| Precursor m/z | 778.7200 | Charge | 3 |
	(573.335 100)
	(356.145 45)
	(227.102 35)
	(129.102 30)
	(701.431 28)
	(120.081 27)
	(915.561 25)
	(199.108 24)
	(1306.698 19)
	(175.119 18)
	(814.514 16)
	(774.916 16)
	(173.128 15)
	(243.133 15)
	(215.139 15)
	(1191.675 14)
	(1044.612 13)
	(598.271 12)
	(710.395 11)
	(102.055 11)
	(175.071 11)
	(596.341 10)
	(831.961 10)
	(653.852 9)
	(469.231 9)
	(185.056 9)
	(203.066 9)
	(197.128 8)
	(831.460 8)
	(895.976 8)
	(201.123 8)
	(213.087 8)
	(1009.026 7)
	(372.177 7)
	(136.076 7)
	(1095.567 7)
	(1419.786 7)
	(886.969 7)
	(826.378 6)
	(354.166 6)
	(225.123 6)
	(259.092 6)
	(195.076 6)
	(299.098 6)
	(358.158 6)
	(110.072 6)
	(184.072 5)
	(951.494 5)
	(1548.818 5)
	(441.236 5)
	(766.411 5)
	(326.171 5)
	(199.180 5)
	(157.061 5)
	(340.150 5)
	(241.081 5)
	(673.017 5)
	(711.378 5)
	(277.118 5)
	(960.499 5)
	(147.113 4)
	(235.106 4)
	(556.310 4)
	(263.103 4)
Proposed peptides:
#1 DSNPEEIEIDFETLKPSTLR with an M+1 precursor, fairly confident
PTMs: none
Matched intensity: 83%
Bond coverage: 15 of 19
Source protein: Bromodomain-containing protein 2 (BRD2, P25440)
Organism: Homo sapiens
Fragment ions:
- imm E, 102.06
- imm F, 120.08
- a2, 175.07
- y1, 175.12
- b2-H2O, 185.06
- int. TL-H2O, 197.13
- int. PE-CO, 199.11
- b2, 203.07
- int. TL, 215.14
- int. EI-H2O, 225.12
- int. PE, 227.10
- int. DF-CO, 235.11
- int. EE-H2O, 241.08
- int. EI, 243.13
- int. EE, 259.09
- int. DF, 263.10
- int. FE, 277.12
- b3-H2O, 299.10
- int. EID-H2O, 340.15
- int. EEI-H2O, 354.17
- int. PEE, 356.15
- int. EID, 358.16
- int. EEI, 372.18
- int. PEEI, 469.23
- y5-NH3, 556.31
- y5, 573.34
- y10++, 596.34
- int. PEEIE, 598.27
- y11++, 653.85
- y17+++, 673.02
- y6, 701.43
- y12++, 710.40
- y13++, 774.92
- y7, 814.51
- y14++, 831.46
- y14++ isotope, 831.96
- y15-H2O++, 886.97
- y15++, 895.98
- y8, 915.56
- y16-H2O++, 951.49
- y16++, 960.50
- y17++, 1009.03
- y9, 1044.61
- y10, 1191.68
- y11, 1306.70
- y12, 1419.79
- y13, 1548.82

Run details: In terms of species, the sample is from Homo sapiens. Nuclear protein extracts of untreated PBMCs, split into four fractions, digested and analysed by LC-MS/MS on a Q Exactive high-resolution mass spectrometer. The sample: material: peripheral blood mononuclear cells; treatment: untreated control; extract: nuclear proteins; method: Q Exactive LC-MS/MS. Proteolysis was carried out with trypsin. Ion dissociation was performed by HCD.